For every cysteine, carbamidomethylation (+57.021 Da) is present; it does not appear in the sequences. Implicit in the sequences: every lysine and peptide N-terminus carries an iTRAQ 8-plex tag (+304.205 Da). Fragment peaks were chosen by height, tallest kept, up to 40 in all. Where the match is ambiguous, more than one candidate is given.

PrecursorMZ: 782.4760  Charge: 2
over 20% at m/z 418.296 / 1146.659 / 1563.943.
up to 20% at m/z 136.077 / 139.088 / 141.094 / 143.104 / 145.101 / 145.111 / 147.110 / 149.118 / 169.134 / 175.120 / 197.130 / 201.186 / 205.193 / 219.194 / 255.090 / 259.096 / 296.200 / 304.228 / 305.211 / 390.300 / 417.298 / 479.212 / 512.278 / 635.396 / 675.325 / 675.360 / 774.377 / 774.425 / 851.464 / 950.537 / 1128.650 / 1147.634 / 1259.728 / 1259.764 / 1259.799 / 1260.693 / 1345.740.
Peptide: IPVVSEYVVVR (prob. 0.99)
Modified residues: only the fixed ones
Monoisotopic mass: 1562.9339 Da
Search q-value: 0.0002
Observed mass: 1562.937 Da
Residues whose order the peaks leave open: P2-V3, S5-E6, Y7-V10
Annotation: 136.077 -> imm Y, 169.134 -> internal-PV-CO, 175.120 -> y1, 197.130 -> internal-PV, 296.200 -> internal-PVV, 390.300 -> a1, 418.296 -> b1, 479.212 -> internal-VSEY, 512.278 -> internal-PVVSE, 635.396 -> y5, 851.464 -> y7, 950.537 -> y8, 1128.650 -> y10-H2O, 1146.659 -> y10, 1563.943 -> prec

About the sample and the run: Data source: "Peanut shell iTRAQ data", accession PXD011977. Organism(s): Arachis hypogaea. Recorded for this sample: run type: fraction series; material: shell; extract: high-pH reversed-phase peptide fraction; itraq channels: mixed treatment conditions. Digestion was done with trypsin. Mass spectrometer: TripleTOF 5600.